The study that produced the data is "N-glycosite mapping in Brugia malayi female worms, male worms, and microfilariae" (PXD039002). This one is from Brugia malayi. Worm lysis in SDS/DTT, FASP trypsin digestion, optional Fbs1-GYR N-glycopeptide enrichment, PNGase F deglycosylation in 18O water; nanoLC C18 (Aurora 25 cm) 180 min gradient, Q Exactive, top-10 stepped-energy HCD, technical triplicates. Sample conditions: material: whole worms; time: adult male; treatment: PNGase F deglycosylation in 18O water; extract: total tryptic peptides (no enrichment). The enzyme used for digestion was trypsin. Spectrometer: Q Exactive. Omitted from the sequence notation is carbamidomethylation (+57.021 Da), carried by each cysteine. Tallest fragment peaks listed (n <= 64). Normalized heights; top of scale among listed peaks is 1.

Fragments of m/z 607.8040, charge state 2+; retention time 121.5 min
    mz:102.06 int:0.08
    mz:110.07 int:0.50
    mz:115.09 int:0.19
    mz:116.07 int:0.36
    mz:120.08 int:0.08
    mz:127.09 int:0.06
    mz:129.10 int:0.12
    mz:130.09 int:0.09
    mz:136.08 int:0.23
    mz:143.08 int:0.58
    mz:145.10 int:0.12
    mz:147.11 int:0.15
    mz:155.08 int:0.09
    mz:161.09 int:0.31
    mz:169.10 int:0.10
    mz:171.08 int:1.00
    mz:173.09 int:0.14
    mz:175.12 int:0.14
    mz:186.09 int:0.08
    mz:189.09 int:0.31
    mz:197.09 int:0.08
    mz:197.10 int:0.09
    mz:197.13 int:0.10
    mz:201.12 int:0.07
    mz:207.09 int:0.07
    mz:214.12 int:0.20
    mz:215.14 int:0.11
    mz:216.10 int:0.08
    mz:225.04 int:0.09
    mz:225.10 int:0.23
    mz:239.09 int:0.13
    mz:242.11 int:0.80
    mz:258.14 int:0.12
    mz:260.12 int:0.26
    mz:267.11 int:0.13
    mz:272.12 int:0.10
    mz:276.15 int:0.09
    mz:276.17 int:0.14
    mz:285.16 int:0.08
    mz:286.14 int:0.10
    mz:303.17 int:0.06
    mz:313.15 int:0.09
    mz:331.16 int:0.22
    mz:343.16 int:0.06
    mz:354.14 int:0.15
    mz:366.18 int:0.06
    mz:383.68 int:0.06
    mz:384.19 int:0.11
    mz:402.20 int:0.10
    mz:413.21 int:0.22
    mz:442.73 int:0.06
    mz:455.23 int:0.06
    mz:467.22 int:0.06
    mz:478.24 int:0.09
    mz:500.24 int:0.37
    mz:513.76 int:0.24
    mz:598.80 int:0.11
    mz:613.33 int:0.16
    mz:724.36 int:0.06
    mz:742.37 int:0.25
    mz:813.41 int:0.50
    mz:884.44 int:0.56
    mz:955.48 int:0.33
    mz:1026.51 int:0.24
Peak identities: imm(E) (102.06) | imm(H) (110.07) | int(AA-CO) (115.09) | y1-H2O (129.10) | y1-NH3 (130.09) | int(AA) (143.08) | int(TA-CO) (145.10) | y1 (147.11) | int(TA-H2O) (155.08) | a2 (161.09) | b2-H2O (171.08) | int(TA) (173.09) | b2 (189.09) | int(SH-CO) (197.10) | int(IS) (201.12) | int(SH-H2O) (207.09) | int(AAA) (214.12) | int(SH) (225.10) | b3-H2O (242.11) | y2-H2O (258.14) | b3 (260.12) | int(HE) (267.11) | int(AAE) (272.12) | y2 (276.15) | int(AAAA) (285.16) | a4 (303.17) | b4-H2O (313.15) | b4 (331.16) | int(AAAE) (343.16) | int(SHE) (354.14) | b5-H2O (384.19) | b5 (402.20) | y3 (413.21) | y8++ (442.73) | b6-H2O (455.23) | int(EISH) (467.22) | y9++ (478.24) | y4 (500.24) | y10++ (513.76) | precursor-H2O++ (598.80) | y5 (613.33) | y6-H2O (724.36) | y6 (742.37) | y7 (813.41) | y8 (884.44) | y9 (955.48) | y10 (1026.51)
Top hit: STAAAAEISHEK, very high
PTMs: none; Formula: C50H83N15O20; Calculated monoisotopic mass: 1213.5939 Da; Precursor error: -0.4 ppm; Matched intensity: 83%; Backbone bonds with an ion: 10 of 11; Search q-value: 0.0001; Measured neutral mass: 1213.593 Da; Order not fixed by the main ion series: S1-T2